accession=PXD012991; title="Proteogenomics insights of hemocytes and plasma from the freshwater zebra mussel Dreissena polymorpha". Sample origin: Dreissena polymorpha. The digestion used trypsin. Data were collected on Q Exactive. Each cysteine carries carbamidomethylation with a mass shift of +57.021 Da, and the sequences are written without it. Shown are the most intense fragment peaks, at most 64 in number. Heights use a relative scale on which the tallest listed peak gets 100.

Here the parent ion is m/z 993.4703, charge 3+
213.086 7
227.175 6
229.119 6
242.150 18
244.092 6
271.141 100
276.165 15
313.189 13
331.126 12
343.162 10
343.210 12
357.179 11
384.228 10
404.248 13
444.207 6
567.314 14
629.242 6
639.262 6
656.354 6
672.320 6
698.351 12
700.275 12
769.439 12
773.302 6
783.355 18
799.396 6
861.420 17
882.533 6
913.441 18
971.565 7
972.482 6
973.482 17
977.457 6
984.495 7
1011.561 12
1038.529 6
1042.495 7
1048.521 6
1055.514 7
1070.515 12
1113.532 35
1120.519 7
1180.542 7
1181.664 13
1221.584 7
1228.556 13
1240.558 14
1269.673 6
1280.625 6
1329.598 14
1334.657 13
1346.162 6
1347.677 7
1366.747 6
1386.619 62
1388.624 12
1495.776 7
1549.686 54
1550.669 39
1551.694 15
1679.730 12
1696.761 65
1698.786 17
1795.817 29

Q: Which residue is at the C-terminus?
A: K, that is, lysine.

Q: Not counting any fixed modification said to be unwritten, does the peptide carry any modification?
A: Negative.

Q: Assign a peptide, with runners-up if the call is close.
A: AQALQDLTDNLVFYGTDAENTMYKEK (99%)

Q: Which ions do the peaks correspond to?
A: 229.12 [int. DL]; 242.15 [int. LQ]; 244.09 [int. QD]; 271.14 [b3]; 313.19 [int. QAL]; 331.13 [int. TDN]; 343.16 [int. DNL]; 357.18 [int. LQD]; 384.23 [b4]; 404.25 [y3]; 444.21 [int. LTDN]; 567.31 [y4]; 698.35 [y5]; 799.40 [y6]; 913.44 [y7]; 1042.50 [y8]; 1070.52 [b10]; 1113.53 [y9]; 1228.56 [y10]; 1329.60 [y11]; 1386.62 [y12]; 1549.69 [y13]; 1679.73 [y14-NH3]; 1696.76 [y14]; 1795.82 [y15]

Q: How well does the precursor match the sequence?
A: The calculated m/z equals 993.4744; accordingly, the error equals -4.2 ppm.

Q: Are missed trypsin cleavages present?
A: 1 missed, following K24.